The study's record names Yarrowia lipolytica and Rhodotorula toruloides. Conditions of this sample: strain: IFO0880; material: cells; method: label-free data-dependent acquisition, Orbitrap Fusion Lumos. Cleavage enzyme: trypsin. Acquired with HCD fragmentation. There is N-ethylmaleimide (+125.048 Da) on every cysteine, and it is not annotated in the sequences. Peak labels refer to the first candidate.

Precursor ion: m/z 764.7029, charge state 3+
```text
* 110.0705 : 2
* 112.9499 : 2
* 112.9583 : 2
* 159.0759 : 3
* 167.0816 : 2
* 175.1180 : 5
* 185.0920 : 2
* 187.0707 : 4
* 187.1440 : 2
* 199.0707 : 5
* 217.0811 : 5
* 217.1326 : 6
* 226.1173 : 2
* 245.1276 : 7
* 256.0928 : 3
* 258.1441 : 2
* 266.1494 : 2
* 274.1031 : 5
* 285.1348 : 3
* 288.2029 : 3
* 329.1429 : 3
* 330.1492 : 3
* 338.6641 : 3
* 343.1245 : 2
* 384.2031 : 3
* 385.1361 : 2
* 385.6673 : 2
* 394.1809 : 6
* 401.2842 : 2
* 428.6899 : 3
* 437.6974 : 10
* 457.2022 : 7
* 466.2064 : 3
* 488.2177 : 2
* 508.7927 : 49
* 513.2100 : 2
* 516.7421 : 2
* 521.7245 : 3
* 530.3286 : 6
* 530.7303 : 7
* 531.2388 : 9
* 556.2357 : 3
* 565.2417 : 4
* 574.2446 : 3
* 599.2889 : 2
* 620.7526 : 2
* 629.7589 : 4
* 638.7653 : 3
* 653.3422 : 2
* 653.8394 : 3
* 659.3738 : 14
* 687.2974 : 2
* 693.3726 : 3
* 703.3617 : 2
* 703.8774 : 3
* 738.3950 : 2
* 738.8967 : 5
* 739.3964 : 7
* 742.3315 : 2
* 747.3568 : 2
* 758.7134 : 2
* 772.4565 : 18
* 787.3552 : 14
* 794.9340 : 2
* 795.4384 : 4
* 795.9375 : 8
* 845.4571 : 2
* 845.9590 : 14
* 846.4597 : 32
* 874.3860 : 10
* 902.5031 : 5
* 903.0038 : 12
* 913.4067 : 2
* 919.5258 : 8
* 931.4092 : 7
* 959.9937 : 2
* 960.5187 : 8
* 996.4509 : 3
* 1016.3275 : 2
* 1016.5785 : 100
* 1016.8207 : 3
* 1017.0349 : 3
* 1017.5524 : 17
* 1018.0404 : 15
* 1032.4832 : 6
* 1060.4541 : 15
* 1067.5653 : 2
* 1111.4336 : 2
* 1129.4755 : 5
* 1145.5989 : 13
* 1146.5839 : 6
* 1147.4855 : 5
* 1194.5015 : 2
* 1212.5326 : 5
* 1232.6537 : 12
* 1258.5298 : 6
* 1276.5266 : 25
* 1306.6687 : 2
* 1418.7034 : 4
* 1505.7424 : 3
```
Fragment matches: 1016.5785 is y8, 508.7927 is y8(2+), 1276.5266 is b11, 772.4565 is y6, 1060.4541 is b9, 659.3738 is y5, 787.3552 is b6, 1232.6537 is y10, 874.3860 is b7, 437.6974 is b7(2+), 531.2388 is b4, 919.5258 is y7, 931.4092 is b8, 457.2022 is b8-18(2+), 530.7303 is b9(2+), 245.1276 is int(PF), 530.3286 is y4, 217.1326 is int(PF-28), 394.1809 is b6(2+), 175.1180 is y1, 1147.4855 is b10, 199.0707 is int(ES-18), 1212.5326 is b11-64, 217.0811 is int(ES), 274.1031 is int(SGE), 1129.4755 is b10-18, 902.5031 is y7-17, 565.2417 is b10-18(2+), 1418.7034 is y12, 629.7589 is b11-18(2+), 187.0707 is int(GE), 1505.7424 is y13, 996.4509 is b9-64, 466.2064 is b8(2+), 428.6899 is b7-18(2+), 384.2031 is b3, 521.7245 is b9-18(2+), 574.2446 is b10(2+), 285.1348 is b2, 330.1492 is b5(2+), 256.0928 is int(SGE-18), 159.0759 is int(GE-28), 288.2029 is y2, 638.7653 is b11(2+), 110.0705 is imm(H), 401.2842 is y3, 385.6673 is b6-17(2+), 687.2974 is b12(2+), 913.4067 is b8-18
Proposed sequence: HFVM[+15.9949]QQSGESEPFIEEILR (prob. 99%)
Modifications: oxidation on M4 | Formula: C101H154N26O33S | Calculated monoisotopic mass: 2291.0892 Da | Precursor mass error: -1.0 ppm | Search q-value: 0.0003 | Neutral mass: 2291.087 Da | Order taken from the database: H1-F2